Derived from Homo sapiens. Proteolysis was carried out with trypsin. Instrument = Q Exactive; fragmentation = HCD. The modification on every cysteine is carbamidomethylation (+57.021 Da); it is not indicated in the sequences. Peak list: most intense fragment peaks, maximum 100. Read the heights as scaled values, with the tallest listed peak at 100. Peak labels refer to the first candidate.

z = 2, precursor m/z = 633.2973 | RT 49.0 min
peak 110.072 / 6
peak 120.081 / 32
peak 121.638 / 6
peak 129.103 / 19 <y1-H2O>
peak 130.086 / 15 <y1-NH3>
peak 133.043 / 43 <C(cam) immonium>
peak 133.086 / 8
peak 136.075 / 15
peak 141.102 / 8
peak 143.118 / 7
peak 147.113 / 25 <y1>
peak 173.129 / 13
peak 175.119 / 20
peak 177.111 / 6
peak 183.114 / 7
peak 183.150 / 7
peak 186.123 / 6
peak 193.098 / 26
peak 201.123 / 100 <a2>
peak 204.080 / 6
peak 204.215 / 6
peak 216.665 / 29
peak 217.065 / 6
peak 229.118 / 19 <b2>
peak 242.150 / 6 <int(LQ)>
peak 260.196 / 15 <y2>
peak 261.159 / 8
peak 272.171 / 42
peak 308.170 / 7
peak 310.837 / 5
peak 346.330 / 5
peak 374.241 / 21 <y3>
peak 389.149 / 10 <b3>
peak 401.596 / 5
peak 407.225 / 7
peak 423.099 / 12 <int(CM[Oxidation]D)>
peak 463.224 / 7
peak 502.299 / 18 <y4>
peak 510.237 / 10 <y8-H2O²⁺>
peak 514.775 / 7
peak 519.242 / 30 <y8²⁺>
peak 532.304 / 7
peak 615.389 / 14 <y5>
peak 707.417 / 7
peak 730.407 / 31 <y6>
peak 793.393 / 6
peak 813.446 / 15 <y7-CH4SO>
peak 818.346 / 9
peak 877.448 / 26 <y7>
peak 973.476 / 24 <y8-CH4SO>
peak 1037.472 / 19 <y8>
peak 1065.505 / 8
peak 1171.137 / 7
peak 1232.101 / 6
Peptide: DLCM[Oxidation]DLQNLK, 99%
Chemical formula: C51H88N14O19S2; Calculated mass: 1264.5792 Da; Explained intensity: 57%; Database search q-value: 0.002; Organism: Homo sapiens; Order taken from the database: D1-L2